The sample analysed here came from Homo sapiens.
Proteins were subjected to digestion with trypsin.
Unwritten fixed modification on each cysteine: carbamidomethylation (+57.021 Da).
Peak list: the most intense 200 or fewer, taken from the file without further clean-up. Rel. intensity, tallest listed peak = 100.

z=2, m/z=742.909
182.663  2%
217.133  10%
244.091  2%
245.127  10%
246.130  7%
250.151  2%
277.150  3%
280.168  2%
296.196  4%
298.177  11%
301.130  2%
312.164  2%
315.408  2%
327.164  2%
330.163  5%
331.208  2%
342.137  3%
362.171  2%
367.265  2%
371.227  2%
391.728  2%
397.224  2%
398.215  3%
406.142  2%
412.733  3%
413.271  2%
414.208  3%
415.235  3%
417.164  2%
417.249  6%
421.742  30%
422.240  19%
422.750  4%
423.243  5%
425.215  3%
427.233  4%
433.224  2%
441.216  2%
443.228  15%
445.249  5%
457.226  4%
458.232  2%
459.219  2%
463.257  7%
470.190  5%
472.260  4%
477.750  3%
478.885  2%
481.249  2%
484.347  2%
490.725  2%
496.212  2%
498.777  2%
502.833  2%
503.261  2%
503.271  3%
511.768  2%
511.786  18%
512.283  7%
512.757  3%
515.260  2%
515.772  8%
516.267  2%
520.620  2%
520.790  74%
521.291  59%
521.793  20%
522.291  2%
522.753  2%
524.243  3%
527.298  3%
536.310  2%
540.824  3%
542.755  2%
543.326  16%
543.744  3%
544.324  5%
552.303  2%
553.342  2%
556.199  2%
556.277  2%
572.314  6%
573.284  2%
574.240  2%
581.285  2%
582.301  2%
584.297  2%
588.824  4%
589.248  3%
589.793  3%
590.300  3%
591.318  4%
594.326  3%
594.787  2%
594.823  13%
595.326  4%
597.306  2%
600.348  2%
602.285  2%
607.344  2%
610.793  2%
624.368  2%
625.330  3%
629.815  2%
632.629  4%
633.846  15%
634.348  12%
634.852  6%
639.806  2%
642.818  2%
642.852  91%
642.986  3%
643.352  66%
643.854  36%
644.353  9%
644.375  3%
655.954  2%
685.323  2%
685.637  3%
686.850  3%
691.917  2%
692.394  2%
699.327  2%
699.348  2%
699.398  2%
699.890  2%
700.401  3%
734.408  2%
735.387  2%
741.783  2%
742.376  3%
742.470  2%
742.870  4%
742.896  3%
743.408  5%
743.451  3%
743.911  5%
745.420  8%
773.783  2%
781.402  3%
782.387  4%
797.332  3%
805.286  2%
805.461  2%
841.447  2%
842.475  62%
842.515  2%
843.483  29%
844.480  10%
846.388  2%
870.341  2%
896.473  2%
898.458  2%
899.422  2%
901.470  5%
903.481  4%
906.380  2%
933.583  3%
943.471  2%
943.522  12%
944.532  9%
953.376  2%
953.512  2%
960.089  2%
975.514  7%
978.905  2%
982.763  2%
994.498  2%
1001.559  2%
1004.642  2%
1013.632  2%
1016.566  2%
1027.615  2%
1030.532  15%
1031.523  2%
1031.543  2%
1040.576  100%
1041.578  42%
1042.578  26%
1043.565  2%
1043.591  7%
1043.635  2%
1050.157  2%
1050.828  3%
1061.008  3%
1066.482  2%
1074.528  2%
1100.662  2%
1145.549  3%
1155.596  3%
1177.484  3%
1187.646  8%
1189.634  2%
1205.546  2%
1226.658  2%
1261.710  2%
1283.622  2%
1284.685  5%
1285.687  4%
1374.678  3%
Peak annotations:
543.326  y5
644.375  y6
745.420  y7
842.475  y8
421.742  y8^2
943.522  y9
472.260  y9^2
1040.576  y10
520.790  y10^2
1187.646  y11
594.326  y11^2
1284.685  y12
642.852  y12^2
699.398  y13^2
298.177  b3
445.249  b4
841.447  b8
412.733  y8-18^2
463.257  y9-18^2
511.786  y10-18^2
633.846  y12-18^2
280.168  b3-18
427.233  b4-18
625.330  b6-18
417.249  a4
217.133  PF-28 internal
245.127  PF internal
443.228  PFPT internal
422.240  y8^2 M+1
512.283  y10-18^2 M+1
521.291  y10^2 M+1
521.793  y10^2 M+2
522.291  y10^2 M+3
544.324  y5 M+1
634.348  y12-18^2 M+1
634.852  y12-18^2 M+2
643.352  y12^2 M+1
643.854  y12^2 M+2
644.353  y12^2 M+3
843.483  y8 M+1
844.480  y8 M+2
944.532  y9 M+1
1041.578  y10 M+1
1042.578  y10 M+2
1285.687  y12 M+1
Suggested sequence: SIPFPTPTTPLTGR
Posterior probability: 99%
Next best: none
Modifications: none | Chemical formula: C68H109N17O20 | Share of listed intensity explained: 67% | Bonds covered: 9 of 13 | Species: Homo sapiens | Observed mass: 1483.803 Da | Cleavage: one end was not made by the enzyme | Stretches of unproven order: P10-R14